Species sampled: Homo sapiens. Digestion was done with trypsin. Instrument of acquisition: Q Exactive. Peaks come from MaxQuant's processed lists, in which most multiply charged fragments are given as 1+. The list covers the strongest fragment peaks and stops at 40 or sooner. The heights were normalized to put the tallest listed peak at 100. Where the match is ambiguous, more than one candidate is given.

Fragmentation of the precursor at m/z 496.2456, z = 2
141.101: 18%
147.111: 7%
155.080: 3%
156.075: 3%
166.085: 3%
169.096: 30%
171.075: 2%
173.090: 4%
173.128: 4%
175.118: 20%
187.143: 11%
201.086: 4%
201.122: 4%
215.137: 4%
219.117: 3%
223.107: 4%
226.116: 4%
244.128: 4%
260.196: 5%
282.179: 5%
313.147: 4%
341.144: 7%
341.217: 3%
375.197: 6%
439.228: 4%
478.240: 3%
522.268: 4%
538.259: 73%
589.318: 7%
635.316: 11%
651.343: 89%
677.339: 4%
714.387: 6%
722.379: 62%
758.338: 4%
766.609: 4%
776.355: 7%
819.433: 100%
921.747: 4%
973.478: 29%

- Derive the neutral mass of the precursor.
  Using (m/z − 1.00728) × 2, the mass is 990.477 Da.

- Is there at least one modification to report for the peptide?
  No modification to report.

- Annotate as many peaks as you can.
  PA-CO internal (141.101); PA internal (169.096); AE-CO internal (173.090); y1 (175.118); AE internal (201.086); PAI internal (282.179); a4 (313.147); b4 (341.144); y3 (375.197); y4 (538.259); y5 (651.343); y6 (722.379); y7 (819.433)

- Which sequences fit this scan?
  GDPAIYAER
Certainty: 0.99

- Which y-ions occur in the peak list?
  y1, y3, y4, y5, y6 and y7.

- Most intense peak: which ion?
  m/z 819.433 is labelled y7, which refers to the last 7 residues (PAIYAER), charge 1+.

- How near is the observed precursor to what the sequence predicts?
  The theoretical m/z is 496.2458, which gives an error of -0.4 ppm.